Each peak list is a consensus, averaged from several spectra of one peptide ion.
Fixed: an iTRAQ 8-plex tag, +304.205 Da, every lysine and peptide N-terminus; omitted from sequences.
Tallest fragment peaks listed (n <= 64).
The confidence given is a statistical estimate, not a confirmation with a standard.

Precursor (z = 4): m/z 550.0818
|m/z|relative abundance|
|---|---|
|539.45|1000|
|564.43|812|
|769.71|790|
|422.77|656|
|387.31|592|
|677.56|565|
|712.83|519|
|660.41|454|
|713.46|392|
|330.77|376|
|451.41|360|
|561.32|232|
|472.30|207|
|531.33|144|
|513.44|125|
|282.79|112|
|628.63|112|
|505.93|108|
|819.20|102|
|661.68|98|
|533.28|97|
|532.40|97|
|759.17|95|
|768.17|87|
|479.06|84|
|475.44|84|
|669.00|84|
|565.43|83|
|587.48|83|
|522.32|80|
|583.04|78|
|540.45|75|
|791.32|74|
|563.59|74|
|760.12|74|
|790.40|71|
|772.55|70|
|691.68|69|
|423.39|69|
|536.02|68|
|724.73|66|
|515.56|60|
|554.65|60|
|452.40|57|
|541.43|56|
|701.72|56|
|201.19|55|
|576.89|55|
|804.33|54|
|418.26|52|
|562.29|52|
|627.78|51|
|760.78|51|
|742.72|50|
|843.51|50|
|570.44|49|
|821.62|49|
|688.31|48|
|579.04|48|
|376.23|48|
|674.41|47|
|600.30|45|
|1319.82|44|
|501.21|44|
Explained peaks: y1 (451.41), y2 (564.43), y2++ (282.79), y7++ (570.44), y8++ (627.78), y9++ (677.56), y10++ (712.83), y11++ (769.71), y12++ (819.20), b1 (376.23), b3 (561.32), b4 (660.41), b4++ (330.77), b5++ (387.31), b6++ (422.77), b7++ (472.30), b12++ (768.17), b12-H2O++ (759.17), a3 (533.28), y1 iso1 (452.40), b3 iso1 (562.29), y2 iso1 (565.43)
Peptide call: AGQVIAVDFIESVIK
Confidence: 0.99
Modified residues: only the fixed ones
Chemical formula: C87[13C]14H169N23[15N]2O28
Monoisotopic mass: 2196.2979 Da
Backbone bonds with an ion: 10 of 14
Protein match: Phosphoethanolamine N-methyltransferase 3 (NMT3, Q9C6B9)
Protein positions: 74-88
Order taken from the database: G2-Q3, F9-S12

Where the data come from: This sample is of Arabidopsis thaliana origin. Which fragmentation method? CID. Fragment m/z values are accurate only to about 0.5.